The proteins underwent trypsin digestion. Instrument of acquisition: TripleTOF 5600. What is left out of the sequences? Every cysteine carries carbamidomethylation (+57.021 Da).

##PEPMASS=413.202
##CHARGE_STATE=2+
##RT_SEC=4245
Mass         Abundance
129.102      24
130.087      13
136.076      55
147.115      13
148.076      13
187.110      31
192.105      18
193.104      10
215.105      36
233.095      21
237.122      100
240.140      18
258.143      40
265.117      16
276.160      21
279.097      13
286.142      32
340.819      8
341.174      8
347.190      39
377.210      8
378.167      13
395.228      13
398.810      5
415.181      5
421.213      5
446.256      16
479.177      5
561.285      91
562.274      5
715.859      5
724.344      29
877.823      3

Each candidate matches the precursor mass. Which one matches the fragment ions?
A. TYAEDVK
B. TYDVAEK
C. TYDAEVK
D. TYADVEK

Candidate B.

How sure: 0.99
Annotation: y1 (147.12), y2 (276.16), y3 (347.19), y4 (446.26), y5 (561.29), y6 (724.34), b2 (265.12), y1-H2O (129.10), y1-NH3 (130.09), y2-H2O (258.14), a2 (237.12), internal YD (279.10), internal YDV (378.17), internal DVAE (415.18), imm Y (136.08)